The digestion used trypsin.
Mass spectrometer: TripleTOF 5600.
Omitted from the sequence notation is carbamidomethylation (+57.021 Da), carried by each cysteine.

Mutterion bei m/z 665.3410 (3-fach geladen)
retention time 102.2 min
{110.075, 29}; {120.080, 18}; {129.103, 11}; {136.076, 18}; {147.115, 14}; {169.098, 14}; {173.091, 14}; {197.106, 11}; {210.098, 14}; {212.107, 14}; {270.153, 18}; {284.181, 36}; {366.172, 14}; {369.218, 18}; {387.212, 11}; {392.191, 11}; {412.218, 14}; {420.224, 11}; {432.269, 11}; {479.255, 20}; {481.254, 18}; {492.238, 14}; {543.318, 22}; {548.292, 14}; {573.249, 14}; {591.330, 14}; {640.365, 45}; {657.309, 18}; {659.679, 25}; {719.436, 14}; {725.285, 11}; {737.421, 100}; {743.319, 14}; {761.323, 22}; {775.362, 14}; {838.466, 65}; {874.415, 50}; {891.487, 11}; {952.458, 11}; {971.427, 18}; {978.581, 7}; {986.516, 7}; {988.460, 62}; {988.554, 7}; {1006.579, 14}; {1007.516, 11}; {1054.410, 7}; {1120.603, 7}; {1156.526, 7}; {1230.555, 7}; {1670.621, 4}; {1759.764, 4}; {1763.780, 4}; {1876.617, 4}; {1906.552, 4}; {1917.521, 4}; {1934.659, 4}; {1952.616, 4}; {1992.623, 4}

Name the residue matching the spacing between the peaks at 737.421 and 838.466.
The gap amounts to 101.045; the matching residue is threonine (T) at residue mass 101.048.

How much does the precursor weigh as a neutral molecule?
The value is 1993.001 Da, the product of (m/z − 1.00728) and 3.

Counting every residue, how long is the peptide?
Its length is 19 residues.

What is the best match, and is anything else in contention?
KEEADSTINPATPPPAEVK - very strong

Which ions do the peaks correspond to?
129.103 -> y1-H2O; 147.115 -> y1; 169.098 -> internal PA; 173.091 -> internal AT; 369.218 -> y7(2+); 543.318 -> y5; 573.249 -> b5; 640.365 -> y6; 737.421 -> y7; 743.319 -> b7-H2O; 761.323 -> b7; 838.466 -> y8; 874.415 -> b8; 891.487 -> y9-H2O; 971.427 -> b9-NH3; 988.460 -> b9; 988.554 -> y10-H2O; 1120.603 -> y11; 1156.526 -> b11

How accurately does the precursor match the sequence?
The calculated m/z is 665.3407, so the error is +0.4 ppm.

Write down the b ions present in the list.
b5, b7, b8, b9 and b11.